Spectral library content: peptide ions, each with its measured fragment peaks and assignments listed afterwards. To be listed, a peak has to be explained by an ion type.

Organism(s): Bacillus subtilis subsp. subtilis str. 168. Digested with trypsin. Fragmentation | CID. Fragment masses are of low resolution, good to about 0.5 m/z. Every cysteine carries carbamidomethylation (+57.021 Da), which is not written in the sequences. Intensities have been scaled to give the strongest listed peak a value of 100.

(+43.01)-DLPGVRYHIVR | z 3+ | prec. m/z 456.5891
[272.1,2.6] b2+
[366.4,50.9] y9+++
[404.1,52.9] y10+++
[450.7,4.3] precursor-H2O+++
[500.5,10.6] y8++
[549.1,100.0] y9++
[605.6,7.1] y10++
Confidence: very likely

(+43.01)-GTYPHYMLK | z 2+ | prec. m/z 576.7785
[202.1,2.6] b2+
[260.2,1.8] y2+
[346.2,6.4] y5++
[347.1,14.1] b3-H2O+
[365.2,3.2] b3+
[391.2,3.5] y3+
[394.7,12.3] y6++
[476.3,14.7] y7++
[537.2,2.4] y4-NH3+
[554.5,14.8] y4+
[567.9,93.3] precursor-H2O++
[599.4,3.1] b5+
[691.3,4.4] y5+
[762.3,3.3] b6+
[788.4,100.0] y6+
[789.5,18.4] y6+ isotope
[893.5,3.0] b7+
[951.5,7.7] y7+
[988.5,2.0] b8-H2O+
[1006.5,10.5] b8+
Confidence: very likely